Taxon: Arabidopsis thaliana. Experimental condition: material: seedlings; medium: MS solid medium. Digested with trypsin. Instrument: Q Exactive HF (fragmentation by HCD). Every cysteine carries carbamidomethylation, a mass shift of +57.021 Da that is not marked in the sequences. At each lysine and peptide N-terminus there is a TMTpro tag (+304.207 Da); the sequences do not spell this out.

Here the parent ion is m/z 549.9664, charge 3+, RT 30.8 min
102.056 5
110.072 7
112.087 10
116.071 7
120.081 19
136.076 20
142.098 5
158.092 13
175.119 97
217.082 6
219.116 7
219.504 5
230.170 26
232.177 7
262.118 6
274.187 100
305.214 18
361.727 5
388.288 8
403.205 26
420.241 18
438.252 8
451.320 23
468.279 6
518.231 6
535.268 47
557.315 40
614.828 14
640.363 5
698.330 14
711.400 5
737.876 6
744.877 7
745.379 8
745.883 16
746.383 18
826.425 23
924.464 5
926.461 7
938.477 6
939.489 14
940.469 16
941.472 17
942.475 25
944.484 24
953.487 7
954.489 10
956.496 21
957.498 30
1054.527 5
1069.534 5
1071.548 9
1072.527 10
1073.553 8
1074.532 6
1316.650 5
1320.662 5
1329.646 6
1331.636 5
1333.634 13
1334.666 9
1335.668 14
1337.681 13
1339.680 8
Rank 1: DDYVEKDR
Reliability: very high
Molecular formula: C59[13C]14H116N14[15N]4O24
Calculated mass: 1646.8761 Da
Intensity explained: 31%
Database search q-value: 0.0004
Observed mass: 1646.877 Da
Stretches of unproven order: V4-E5, K6-D7
Assignments:
102.056 5 Imm-E
110.072 7 unknown
112.087 10 Imm-R-NH3
116.071 7 unknown
120.081 19 unknown
136.076 20 Imm-Y
142.098 5 unknown
158.092 13 y1-NH3
175.119 97 y1
217.082 6 unknown
219.116 7 unknown
219.504 5 unknown
230.170 26 unknown
232.177 7 unknown
262.118 6 unknown
274.187 100 unknown
305.214 18 whole tag
361.727 5 y3++
388.288 8 unknown
403.205 26 unknown
420.241 18 b1
438.252 8 unknown
451.320 23 unknown
468.279 6 unknown
518.231 6 unknown
535.268 47 b2
557.315 40 y6++
614.828 14 y7++
640.363 5 unknown
698.330 14 b3
711.400 5 unknown
737.876 6 unknown
744.877 7 unknown
745.379 8 unknown
745.883 16 unknown
746.383 18 unknown
826.425 23 unknown
924.464 5 unknown
926.461 7 unknown
938.477 6 unknown
939.489 14 unknown
940.469 16 unknown
941.472 17 unknown
942.475 25 unknown
944.484 24 unknown
953.487 7 unknown
954.489 10 unknown
956.496 21 unknown
957.498 30 unknown
1054.527 5 unknown
1069.534 5 unknown
1071.548 9 unknown
1072.527 10 unknown
1073.553 8 unknown
1074.532 6 unknown
1316.650 5 unknown
1320.662 5 unknown
1329.646 6 unknown
1331.636 5 unknown
1333.634 13 unknown
1334.666 9 unknown
1335.668 14 unknown
1337.681 13 unknown
1339.680 8 unknown